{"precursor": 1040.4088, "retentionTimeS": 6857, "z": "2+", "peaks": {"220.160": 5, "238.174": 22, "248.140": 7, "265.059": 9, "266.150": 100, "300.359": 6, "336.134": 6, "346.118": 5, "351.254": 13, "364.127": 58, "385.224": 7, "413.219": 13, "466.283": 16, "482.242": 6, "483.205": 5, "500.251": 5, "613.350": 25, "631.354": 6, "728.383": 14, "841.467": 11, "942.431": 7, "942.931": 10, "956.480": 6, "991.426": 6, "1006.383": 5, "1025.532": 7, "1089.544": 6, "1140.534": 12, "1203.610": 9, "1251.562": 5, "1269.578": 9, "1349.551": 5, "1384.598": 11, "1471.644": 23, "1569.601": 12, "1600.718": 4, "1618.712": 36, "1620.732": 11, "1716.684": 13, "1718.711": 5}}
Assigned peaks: 238.174 [y2]; 351.254 [y3]; 466.283 [y4]; 613.350 [y5]; 728.383 [y6]; 841.467 [y7]; 956.480 [y8]; 1569.601 [y13]; 1716.684 [y14]; 265.059 [b2]; 364.127 [b3]; 220.160 [y2-H2O]; 1140.534 [y10-H3PO4]; 1269.578 [y11-H3PO4]; 1349.551 [y11-H2O]; 1384.598 [y12-H3PO4]; 1471.644 [y13-H3PO4]; 1618.712 [y14-H3PO4]; 266.150 [b3-H3PO4]; 346.118 [b3-H2O]; 413.219 [b4-H3PO4]; 500.251 [b5-H3PO4]; 336.134 [a3]; 991.426 [p-H3PO4++]
Leading candidate: S[Phospho]PVFSDEDS[Phospho]DLDFDISK[Label:2H(4)] (very strong)
Monoisotopic mass: 2078.7949 Da | Matched intensity: 80% | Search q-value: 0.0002 | Protein: U3 small nucleolar ribonucleoprotein protein MPP10 (MPHOSPH10, O00566) | Protein positions: 163-179 | Protein's organism: Homo sapiens | Stretches of unproven order: S1-P2, S5-S9, S16-K17

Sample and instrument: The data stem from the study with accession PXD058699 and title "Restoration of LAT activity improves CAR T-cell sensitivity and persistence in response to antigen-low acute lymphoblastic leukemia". The sample analysed here came from Homo sapiens. Conditions of this sample: strain: Jurkat (CD22BBz CAR clone) co-incubated with NALM6; material: cells; time: 15 min co-incubation; extract: phosphopeptides (TiO2 and Fe-NTA enrichment); fraction: high pH fraction 11. Protein digestion was performed with trypsin. For these measurements the instrument was Q Exactive HF-X and fragmentation was done by HCD.